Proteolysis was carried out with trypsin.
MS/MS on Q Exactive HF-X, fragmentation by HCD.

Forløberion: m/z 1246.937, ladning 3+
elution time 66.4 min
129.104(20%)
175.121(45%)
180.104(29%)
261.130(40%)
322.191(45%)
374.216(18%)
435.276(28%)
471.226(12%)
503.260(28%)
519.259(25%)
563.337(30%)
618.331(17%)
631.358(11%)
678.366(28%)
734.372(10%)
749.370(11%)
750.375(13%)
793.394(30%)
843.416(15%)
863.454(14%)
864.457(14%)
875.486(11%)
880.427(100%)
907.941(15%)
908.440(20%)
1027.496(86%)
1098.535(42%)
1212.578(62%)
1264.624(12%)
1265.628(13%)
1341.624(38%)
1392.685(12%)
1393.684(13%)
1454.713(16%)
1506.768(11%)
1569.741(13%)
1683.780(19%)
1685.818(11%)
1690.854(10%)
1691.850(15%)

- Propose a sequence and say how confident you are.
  {"LM[Oxidation]IEKPFGTSYTTAEELQNDLENAFSDDQLFR": "99%"}

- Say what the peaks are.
  880.427 y7+
1027.496 y8+
1212.578 y10+
322.191 y2+
175.121 y1+
1098.535 y9+
261.130 b2+
1341.624 y11+
793.394 y6+
563.337 y4+
435.276 y3+
678.366 y5+
503.260 b4+
908.440 b16++ isotope
1683.780 y14+
374.216 b3+
1454.713 y12+
907.941 b16++
843.416 b15++
1265.628 b11-H2O+
1569.741 y13+
471.226 int(LQND)
1685.818 b15+
875.486 b7+
631.358 b5+
734.372 b13-H2O++

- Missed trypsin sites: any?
  No missed cleavages.